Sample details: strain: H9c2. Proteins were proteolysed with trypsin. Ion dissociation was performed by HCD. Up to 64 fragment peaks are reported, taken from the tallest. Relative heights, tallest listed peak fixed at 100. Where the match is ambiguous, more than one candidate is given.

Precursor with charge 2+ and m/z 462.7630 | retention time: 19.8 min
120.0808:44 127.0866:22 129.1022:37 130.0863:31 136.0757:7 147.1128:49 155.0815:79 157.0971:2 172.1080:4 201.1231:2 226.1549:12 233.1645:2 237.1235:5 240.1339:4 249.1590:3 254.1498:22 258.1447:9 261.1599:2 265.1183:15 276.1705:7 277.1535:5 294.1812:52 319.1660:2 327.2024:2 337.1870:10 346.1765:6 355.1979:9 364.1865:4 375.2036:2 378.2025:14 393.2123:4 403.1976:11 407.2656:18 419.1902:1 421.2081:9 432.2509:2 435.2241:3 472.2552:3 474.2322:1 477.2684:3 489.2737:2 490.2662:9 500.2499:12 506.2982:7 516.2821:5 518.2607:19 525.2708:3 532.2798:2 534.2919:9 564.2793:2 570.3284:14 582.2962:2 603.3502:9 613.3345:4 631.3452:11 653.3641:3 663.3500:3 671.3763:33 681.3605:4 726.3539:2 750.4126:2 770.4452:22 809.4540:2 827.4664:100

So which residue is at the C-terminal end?
Lysine, i.e. K.

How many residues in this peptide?
Length: 8 residues.

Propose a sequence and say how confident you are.
PGVTYLFK, 0.99

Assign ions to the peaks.
y1 = 147.11, y2 = 294.18, y3 = 407.27, y4 = 570.33, y5 = 671.38, y6 = 770.45, y7 = 827.47, b2 = 155.08, b3 = 254.15, b4 = 355.20, b5 = 518.26, b6 = 631.35, y1-H2O = 129.10, y1-NH3 = 130.09, y2-H2O = 276.17, y2-NH3 = 277.15, y5-H2O = 653.36, y7-H2O = 809.45, b4-H2O = 337.19, b5-H2O = 500.25, b6-H2O = 613.33, a2 = 127.09, a3 = 226.15, a4 = 327.20, a5 = 490.27, a6 = 603.35, internal-GV = 157.10, internal-VT = 201.12, internal-LF-CO = 233.16, internal-TY-CO = 237.12, internal-GVT-H2O = 240.13, internal-GVT = 258.14, internal-LF = 261.16, internal-TY = 265.12, internal-VTY-H2O = 346.18, internal-VTY = 364.19, internal-TYL = 378.20, internal-GVTY = 421.21, internal-VTYL = 477.27, internal-TYLF = 525.27, immonium F = 120.08, immonium Y = 136.08